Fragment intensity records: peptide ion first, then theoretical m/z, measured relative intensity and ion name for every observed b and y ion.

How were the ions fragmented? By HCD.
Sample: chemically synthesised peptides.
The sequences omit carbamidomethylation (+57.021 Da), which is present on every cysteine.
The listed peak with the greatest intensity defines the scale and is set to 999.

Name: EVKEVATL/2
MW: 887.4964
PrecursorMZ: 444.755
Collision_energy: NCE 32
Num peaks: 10
132.102 999 y1
229.118 80 b2
233.150 739 y2
304.187 10 y3
357.213 150 b3
486.256 150 b4
585.324 120 b5
656.361 190 b6
660.393 150 y6
757.409 50 b7

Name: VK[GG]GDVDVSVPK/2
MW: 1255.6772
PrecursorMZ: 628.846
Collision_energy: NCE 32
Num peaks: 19
147.113 70 y1
244.166 999 y2
342.214 90 b2
343.234 50 y3
399.235 20 b3
430.266 70 y4
514.262 50 b4
529.334 100 y5
579.312 270 y10++
613.330 40 b5
644.361 50 y6
728.357 120 b6
743.430 50 y7
827.426 60 b7
858.457 50 y8
914.458 150 b8
915.478 589 y9
1013.526 90 b9
1157.616 30 y10

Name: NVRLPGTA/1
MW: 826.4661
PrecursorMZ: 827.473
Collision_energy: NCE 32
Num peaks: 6
214.119 240 b2
345.177 739 y4
370.220 999 b3
458.261 220 y5
483.304 599 b4
614.362 140 y6

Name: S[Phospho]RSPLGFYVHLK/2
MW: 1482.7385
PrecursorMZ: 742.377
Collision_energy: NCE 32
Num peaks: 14
147.113 470 y1
260.197 749 y2
397.256 999 y3
494.718 110 b8++
496.324 240 y4
612.782 440 b10++
658.877 490 y11++
659.388 410 y5
825.365 140 b7
863.477 200 y7
988.429 230 b8
1073.614 220 y9
1087.497 529 b9
1160.646 240 y10

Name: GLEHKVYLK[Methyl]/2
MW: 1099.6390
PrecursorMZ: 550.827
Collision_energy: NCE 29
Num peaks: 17
161.128 330 y1
171.113 210 b2
274.213 80 y2
300.155 20 b3
401.253 999 y6++
437.214 170 b4
437.276 200 y3
465.774 420 y7++
470.766 20 b8++
522.316 140 y8++
536.344 380 y4
565.309 130 b5
664.439 460 y5
801.498 450 y6
827.441 70 b7
930.541 270 y7
940.525 200 b8

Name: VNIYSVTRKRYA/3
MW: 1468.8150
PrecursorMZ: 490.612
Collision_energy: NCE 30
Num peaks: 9
214.119 350 b2
327.203 30 b3
397.735 20 y6++
447.269 40 y7++
490.785 529 y8++
537.314 20 y4
572.317 829 y9++
628.859 999 y10++
685.881 979 y11++

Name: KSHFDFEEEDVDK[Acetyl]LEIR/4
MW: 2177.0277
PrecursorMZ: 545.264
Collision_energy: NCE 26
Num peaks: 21
175.119 50 y1
265.668 40 y4++
288.203 250 y2
350.721 60 y5++
408.235 40 y6++
417.246 659 y3
446.203 60 b7++
510.725 110 b8++
530.330 709 y4
575.246 140 b9++
615.289 50 b5
632.759 999 b10++
682.294 360 b11++
700.435 190 y5
739.807 300 b12++
815.462 290 y6
824.860 240 b13++
891.400 50 b7
945.923 40 b15++
1020.442 40 b8
1264.512 120 b10

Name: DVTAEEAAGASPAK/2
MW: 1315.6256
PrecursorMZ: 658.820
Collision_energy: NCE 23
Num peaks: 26
147.113 100 y1
215.103 809 b2
218.150 50 y2
315.203 729 y3
316.150 679 b3
387.187 280 b4
401.209 10 y9++
402.235 849 y4
465.730 80 y10++
473.272 160 y5
501.249 50 y11++
516.230 320 b5
530.293 999 y6
551.772 899 y12++
601.330 799 y7
645.273 220 b6
672.367 769 y8
716.310 270 b7
787.347 240 b8
801.410 849 y9
844.368 130 b9
915.405 230 b10
930.453 979 y10
1001.490 669 y11
1102.537 689 y12
1170.527 20 b13

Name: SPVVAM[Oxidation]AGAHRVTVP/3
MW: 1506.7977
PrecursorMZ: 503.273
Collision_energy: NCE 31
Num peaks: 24
116.071 999 y1
185.092 519 b2
215.139 110 y2
284.160 380 b3
354.711 20 y6++
383.229 130 b4
454.266 90 b5
527.777 90 y10++
547.282 130 b11++
563.295 330 y11++
571.356 70 y5
596.816 90 b12++
601.301 20 b6
612.830 400 y12++
647.340 180 b13++
662.364 290 y13++
696.874 50 b14++
708.415 120 y6
710.890 30 y14++
779.452 60 y7
836.474 140 y8
907.511 160 y9
1054.546 20 y10
1125.583 40 y11

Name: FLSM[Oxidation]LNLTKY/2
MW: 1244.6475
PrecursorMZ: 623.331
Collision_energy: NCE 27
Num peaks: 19
182.081 320 y1
261.160 330 b2
310.176 180 y2
348.192 40 b3
411.224 130 y3
493.255 90 y8++
495.227 40 b4
524.308 70 y4
532.794 20 b9++
549.797 70 y9++
608.311 30 b5
638.351 130 y5
722.354 40 b6
751.435 140 y6
835.438 60 b7
898.470 90 y7
936.486 70 b8
985.502 999 y8
1098.586 90 y9

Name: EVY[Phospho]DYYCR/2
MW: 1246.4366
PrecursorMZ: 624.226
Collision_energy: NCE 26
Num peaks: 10
175.119 260 y1
229.118 80 b2
335.150 669 y2
498.213 999 y3
510.170 80 y6++
559.704 110 y7++
587.175 20 b4
661.276 529 y4
776.303 529 y5
1019.333 789 y6

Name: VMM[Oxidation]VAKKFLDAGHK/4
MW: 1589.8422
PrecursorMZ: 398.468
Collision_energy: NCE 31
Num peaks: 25
142.589 40 y2++
147.113 979 y1
206.619 220 y4++
231.116 100 b2
264.132 40 y5++
284.172 320 y2
320.674 80 y6++
341.193 360 y3
372.217 90 y10+++
378.152 380 b3
405.240 50 y11+++
412.230 999 y4
454.252 270 y12+++
458.256 240 y8++
476.261 60 b8++
497.932 979 y13+++
522.303 370 y9++
527.257 969 y5
557.822 609 y10++
607.356 989 y11++
640.341 629 y6
680.874 599 y12++
787.410 639 y7
915.505 330 y8
1043.600 70 y9

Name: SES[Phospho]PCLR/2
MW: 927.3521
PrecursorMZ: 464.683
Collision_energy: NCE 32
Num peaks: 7
175.119 310 y1
217.082 30 b2
273.147 320 y4++
288.203 210 y2
384.080 30 b3
448.234 430 y3
545.286 999 y4

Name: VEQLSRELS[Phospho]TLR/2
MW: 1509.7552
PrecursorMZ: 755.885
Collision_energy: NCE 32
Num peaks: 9
175.119 999 y1
229.118 220 b2
288.203 130 y2
357.177 410 b3
389.251 360 y3
641.829 90 y10++
713.394 160 b6
842.437 300 b7
955.521 160 b8